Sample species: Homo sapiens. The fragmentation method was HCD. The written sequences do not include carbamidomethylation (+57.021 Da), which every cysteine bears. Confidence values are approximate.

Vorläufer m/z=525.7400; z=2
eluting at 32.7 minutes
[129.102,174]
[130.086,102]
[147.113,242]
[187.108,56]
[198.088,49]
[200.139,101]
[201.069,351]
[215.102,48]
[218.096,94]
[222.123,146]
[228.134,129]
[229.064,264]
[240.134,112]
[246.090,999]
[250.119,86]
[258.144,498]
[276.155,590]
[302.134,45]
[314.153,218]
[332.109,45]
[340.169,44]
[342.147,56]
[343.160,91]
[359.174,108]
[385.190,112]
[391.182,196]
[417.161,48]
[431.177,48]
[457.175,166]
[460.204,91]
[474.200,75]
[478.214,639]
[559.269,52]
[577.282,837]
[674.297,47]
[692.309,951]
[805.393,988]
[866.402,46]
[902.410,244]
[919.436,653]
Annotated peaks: y1 = 147.113; y2 = 276.155; y3 = 391.182; y4 = 478.214; y5 = 577.282; y6 = 692.309; y7 = 805.393; y8 = 919.436; b2 = 246.090; b3 = 359.174; b4 = 474.200; y1-H2O = 129.102; y1-NH3 = 130.086; y2-H2O = 258.144; y4-H2O = 460.204; y5-H2O = 559.269; y6-H2O = 674.297; y8-NH3 = 902.410; b2-NH3 = 229.064; b3-NH3 = 342.147; b4-NH3 = 457.175; a2 = 218.096; internal VS = 187.108; internal NL-CO = 200.139; internal DV = 215.102; internal NL = 228.134; internal DVS = 302.134; internal SDE = 332.109; internal NLD = 343.160; internal DVSD = 417.161; internal VSDE = 431.177
Putative IDs:
* MNLDVSDEK (99%)
Mods: none | Formula: C42H71N11O18S | Backbone bonds with an ion: 8 of 8 | Protein match: RWD domain-containing protein 2B (RWDD2B, P57060)